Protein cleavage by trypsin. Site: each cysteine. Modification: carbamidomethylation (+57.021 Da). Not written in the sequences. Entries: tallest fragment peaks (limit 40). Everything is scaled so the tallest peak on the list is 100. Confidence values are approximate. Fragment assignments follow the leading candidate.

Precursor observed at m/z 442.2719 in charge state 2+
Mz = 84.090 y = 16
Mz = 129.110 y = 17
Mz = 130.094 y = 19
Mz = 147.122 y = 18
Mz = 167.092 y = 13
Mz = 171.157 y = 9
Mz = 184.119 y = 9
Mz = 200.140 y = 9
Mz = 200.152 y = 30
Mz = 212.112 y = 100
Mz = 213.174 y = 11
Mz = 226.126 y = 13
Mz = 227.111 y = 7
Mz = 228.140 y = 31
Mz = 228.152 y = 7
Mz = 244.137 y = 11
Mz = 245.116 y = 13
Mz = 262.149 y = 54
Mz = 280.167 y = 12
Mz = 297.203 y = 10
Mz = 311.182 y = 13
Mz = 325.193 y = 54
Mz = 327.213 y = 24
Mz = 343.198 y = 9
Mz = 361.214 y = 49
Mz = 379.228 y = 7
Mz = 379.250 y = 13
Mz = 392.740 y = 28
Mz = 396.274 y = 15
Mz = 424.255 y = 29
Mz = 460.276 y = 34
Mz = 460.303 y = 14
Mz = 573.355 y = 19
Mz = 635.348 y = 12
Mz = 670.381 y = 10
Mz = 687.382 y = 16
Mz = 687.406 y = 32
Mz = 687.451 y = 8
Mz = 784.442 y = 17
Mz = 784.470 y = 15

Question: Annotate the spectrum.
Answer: [(361.214, "y3 +VDK"), (460.276, "y4 +V"), (573.355, "y5 +I"), (687.406, "y6 +N"), (784.470, "y7 +P"), (424.255, "b4"), (245.116, "y2-NH3"), (343.198, "y3-H2O"), (670.381, "y6-NH3")]

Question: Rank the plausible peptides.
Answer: VPNIVVDK
Assignment confidence: 99%